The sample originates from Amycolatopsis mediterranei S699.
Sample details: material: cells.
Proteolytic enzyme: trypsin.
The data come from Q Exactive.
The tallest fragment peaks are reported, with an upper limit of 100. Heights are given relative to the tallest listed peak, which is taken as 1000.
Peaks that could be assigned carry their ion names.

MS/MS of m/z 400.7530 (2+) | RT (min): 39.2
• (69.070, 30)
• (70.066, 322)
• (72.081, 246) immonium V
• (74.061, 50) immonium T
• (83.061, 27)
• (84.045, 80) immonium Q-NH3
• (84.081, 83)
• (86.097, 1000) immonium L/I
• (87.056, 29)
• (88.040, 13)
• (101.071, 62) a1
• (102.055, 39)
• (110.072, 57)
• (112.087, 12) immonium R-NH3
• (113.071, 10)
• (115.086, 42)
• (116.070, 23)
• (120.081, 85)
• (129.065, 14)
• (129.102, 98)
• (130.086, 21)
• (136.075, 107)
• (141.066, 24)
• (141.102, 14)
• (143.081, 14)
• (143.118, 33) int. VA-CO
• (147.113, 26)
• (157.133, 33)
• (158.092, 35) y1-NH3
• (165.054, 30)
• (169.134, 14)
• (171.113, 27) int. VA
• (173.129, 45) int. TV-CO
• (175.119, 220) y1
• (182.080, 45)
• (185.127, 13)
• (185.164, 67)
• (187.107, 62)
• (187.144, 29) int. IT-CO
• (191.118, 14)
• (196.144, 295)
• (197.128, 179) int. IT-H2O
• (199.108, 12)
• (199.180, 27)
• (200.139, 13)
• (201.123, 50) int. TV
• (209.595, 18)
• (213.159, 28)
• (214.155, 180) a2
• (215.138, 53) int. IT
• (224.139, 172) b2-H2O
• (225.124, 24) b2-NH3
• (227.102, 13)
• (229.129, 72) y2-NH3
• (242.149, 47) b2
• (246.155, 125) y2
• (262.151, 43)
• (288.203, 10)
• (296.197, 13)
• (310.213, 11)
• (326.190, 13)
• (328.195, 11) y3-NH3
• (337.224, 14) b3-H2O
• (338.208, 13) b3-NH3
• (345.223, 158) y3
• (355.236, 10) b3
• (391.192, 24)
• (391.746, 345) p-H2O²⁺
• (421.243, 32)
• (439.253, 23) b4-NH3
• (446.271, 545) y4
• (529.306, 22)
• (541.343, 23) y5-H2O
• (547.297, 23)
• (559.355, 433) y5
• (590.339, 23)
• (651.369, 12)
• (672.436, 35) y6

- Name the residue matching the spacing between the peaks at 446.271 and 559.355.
  The interval measures 113.084 and matches leucine or isoleucine (L/I), residue mass 113.084.

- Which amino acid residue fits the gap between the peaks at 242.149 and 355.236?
  The interval measures 113.087 and matches leucine or isoleucine (L/I), residue mass 113.084.

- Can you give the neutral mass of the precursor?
  It comes to 799.491 Da, via (m/z − 1.00728) × 2.

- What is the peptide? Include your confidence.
  QLITVAR [high, 99%]

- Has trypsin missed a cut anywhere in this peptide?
  No site was missed.

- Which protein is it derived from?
  Fatty acid ABC transporter ATP-binding/permease protein (RAM_26865, A0A9R0P055), residues 569 to 575.

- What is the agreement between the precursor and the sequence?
  Computed m/z 400.7531, giving -0.2 ppm error.